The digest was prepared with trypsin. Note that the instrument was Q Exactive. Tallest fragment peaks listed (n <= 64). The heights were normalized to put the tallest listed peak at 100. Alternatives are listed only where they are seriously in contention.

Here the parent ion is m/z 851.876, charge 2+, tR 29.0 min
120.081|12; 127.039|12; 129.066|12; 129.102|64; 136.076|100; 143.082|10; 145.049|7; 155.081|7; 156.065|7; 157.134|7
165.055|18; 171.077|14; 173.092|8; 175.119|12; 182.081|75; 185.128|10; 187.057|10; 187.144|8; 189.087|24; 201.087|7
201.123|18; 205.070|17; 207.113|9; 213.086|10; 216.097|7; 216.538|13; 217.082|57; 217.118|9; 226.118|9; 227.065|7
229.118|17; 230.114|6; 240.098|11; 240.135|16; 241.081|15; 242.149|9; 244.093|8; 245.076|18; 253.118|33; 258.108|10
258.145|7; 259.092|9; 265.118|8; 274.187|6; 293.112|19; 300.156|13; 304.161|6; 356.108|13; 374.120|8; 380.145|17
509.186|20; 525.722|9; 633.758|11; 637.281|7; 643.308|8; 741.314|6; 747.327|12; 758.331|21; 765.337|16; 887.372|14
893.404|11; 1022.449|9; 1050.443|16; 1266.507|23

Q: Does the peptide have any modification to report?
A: No modification to report.

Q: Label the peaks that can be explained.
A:
- 136.08: Imm-Y
- 182.08: y1
- 217.08: b2
- 253.12: y2
- 189.09: a2
- 1266.51: b10
- 509.19: b4
- 293.11: YE internal
- 245.08: ED internal
- 201.12: DL-CO internal
- 229.12: DL internal
- 380.15: b3
- 240.14: EK-H2O internal
- 765.34: b6
- 241.08: EE-H2O internal
- 300.16: DLA internal
- 356.11: EED-H2O internal
- 747.33: b6-H2O
- 893.40: b7
- 633.76: b10 2+
- 240.10: QE-H2O internal
- 258.11: QE internal
- 185.13: LA internal
- 143.08: AA internal
- 259.09: EE internal
- 1022.45: b8
- 374.12: EED internal
- 265.12: YE-CO internal
- 637.28: b5
- 227.07: ED-H2O internal
- 258.15: EK internal
- 157.13: LA-CO internal
- 230.11: QE-CO internal

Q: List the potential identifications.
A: TDYEKQQEEDLAAY (confidence 99%)